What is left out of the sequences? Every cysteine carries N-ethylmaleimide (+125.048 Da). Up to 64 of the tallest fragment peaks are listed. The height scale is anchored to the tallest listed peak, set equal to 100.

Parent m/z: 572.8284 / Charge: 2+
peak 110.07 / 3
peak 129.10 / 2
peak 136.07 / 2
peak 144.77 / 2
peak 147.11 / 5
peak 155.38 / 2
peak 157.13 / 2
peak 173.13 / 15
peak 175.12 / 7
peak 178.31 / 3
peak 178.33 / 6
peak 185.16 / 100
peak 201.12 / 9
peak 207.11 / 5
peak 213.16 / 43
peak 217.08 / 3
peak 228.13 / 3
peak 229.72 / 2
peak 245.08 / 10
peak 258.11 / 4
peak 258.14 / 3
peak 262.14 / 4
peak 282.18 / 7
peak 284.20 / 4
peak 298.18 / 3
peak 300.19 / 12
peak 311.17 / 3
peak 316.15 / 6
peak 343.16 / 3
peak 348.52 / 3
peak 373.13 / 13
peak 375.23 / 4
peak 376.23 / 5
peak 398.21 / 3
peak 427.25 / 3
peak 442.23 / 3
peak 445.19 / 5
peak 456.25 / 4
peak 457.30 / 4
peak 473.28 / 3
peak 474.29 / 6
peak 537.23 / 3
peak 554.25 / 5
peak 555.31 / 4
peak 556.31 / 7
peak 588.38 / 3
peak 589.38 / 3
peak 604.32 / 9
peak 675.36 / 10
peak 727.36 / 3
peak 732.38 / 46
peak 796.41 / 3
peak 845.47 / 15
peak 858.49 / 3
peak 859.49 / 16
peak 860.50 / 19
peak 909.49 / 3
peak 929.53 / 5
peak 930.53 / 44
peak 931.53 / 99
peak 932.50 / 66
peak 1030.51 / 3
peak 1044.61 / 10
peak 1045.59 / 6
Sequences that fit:
* VLSLGAMQVAR - low, 50%
* VISLGAMQVAR - low, 50%
Observed mass: 1143.642 Da
Peak labels (top candidate): 185.16 -> a2, 932.50 -> y9, 732.38 -> y7, 213.16 -> b2, 173.13 -> internal LS-CO, 845.47 -> y8, 300.19 -> b3, 675.36 -> y6, 604.32 -> y5, 201.12 -> internal LS, 175.12 -> y1, 282.18 -> b3-H2O, 1045.59 -> y10, 456.25 -> y4-NH3, 473.28 -> y4, 228.13 -> internal QV, 258.14 -> internal SLG

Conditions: The study covers Yarrowia lipolytica and Rhodotorula toruloides. Sample details: strain: IFO0880; material: cells; method: label-free data-dependent acquisition, Orbitrap Fusion Lumos. The protease used was trypsin. The experiment used HCD for fragmentation.